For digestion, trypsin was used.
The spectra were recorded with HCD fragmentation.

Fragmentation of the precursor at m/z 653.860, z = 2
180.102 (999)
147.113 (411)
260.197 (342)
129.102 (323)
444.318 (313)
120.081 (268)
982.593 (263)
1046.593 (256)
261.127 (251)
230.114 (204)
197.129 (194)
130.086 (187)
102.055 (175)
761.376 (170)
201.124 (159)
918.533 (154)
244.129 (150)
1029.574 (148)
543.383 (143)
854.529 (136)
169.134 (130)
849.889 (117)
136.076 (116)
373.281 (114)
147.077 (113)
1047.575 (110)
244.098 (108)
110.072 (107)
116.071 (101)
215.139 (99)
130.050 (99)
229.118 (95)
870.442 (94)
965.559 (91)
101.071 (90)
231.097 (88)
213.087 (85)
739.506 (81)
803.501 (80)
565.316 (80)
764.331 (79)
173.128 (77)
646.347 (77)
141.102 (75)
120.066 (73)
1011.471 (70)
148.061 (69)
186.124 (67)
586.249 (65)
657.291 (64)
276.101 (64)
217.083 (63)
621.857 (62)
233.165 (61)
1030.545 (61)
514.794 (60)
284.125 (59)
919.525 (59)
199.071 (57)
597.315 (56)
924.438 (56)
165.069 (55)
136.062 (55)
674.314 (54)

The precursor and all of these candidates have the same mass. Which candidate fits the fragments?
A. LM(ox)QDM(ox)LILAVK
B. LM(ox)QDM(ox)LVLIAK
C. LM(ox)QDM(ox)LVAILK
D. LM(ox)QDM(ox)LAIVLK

Option C.

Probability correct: 99%
Explained peaks: Q immonium = 101.071, y_1-H2O = 129.102, y_1-NH3 = 130.086, y_1 = 147.113, b_2-CH4SO = 197.129, y_2 = 260.197, b_2 = 261.127, y_3 = 373.281, y_4 = 444.318, y_9-H2O 2+ = 514.794, y_5 = 543.383, y_10-CH4SO 2+ = 565.316, y_10 2+ = 597.315, precursor-CH4SO 2+ = 621.857, y_7-CH4SO = 739.506, b_6 = 764.331, y_7 = 803.501, y_8-CH4SO = 854.529, b_8-CH4SO = 870.442, y_8 = 918.533, y_9-CH4SO = 982.593, y_9-NH3 = 1029.574, y_9 = 1046.593